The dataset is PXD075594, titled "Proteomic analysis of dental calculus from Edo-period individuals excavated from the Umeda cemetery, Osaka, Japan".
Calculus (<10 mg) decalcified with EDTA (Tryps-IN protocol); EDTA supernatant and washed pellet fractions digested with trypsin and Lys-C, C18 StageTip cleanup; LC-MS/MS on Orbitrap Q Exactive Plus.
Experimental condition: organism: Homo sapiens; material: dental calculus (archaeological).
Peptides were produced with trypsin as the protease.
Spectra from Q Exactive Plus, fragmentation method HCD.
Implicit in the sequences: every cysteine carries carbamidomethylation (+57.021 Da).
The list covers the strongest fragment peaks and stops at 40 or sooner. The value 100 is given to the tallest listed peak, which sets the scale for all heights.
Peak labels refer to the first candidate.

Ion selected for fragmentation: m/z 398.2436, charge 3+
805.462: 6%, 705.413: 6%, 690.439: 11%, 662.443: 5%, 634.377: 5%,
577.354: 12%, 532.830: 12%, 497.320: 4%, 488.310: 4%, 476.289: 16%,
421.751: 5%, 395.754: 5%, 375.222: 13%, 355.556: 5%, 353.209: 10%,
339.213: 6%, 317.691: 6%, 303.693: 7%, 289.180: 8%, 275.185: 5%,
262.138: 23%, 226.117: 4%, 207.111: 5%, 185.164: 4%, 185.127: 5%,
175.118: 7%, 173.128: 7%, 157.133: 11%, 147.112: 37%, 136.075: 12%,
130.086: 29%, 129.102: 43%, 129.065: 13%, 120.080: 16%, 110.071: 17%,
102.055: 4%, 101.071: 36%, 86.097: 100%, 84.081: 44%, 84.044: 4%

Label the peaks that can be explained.
147.112 -> y1 +K | 262.138 -> y2 +D | 375.222 -> y3 +L | 488.310 -> y4 +I | 476.289 -> y8^2 | 532.830 -> y9^2 +I | 355.556 -> y9^3 | 129.065 -> b2 +GA | 497.320 -> b5 +IVR | 634.377 -> b6 +H | 317.691 -> b6^2 | 705.413 -> b7 +A | 353.209 -> b7^2 | 129.102 -> y1-H2O | 130.086 -> y1-NH3 | 101.071 -> a2 | 157.133 -> int. AI-CO | 185.127 -> int. AI | 84.081 -> imm(K-NH3) | 86.097 -> imm(L/I) | 110.071 -> imm(H)

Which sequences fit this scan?
GAIVRHAILDK (confidence 0.99)